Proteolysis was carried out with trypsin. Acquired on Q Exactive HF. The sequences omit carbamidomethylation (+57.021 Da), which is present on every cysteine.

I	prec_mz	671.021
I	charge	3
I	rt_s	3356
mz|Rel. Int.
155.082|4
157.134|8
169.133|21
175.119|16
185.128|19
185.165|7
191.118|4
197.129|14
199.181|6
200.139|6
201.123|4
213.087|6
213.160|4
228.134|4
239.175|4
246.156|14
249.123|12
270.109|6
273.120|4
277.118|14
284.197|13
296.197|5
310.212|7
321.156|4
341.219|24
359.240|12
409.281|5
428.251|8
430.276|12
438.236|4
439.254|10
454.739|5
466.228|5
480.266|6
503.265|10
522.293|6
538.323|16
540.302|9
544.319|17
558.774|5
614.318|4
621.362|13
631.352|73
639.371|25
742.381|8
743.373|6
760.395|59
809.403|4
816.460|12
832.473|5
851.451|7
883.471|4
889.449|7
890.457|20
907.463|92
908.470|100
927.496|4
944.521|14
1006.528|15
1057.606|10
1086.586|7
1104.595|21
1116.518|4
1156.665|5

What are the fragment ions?
175.119	y1
246.156	y2
359.240	y3
430.276	y4
544.319	y5
631.352	y6
760.395	y7
907.463	y8
1006.528	y9
197.129	b2
296.197	b3
409.281	b4
538.323	b5
639.371	b6
851.451	b8
908.470	b9
1104.595	b11
742.381	y7-H2O
743.373	y7-NH3
889.449	y8-H2O
621.362	b6-H2O
890.457	b9-H2O
1086.586	b11-H2O
169.133	a2
155.082	internal GP
157.134	internal AI-CO
185.128	internal AI
185.165	internal VL-CO
213.087	internal PD
213.160	internal VL
249.123	internal FE-CO
270.109	internal PDG
273.120	internal SNA
277.118	internal FE
310.212	internal PVL
439.254	internal PVLE
466.228	internal PDGPV
540.302	internal PVLET

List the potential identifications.
1. VPVLETPDGPVFESNAIAR | 0.95

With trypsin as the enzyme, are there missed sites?
No.

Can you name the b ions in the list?
b2, b3, b4, b5, b6, b8, b9 and b11.

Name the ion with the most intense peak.
m/z 908.470 is identified as b9, representing the first 9 residues (VPVLETPDG), charge 1+.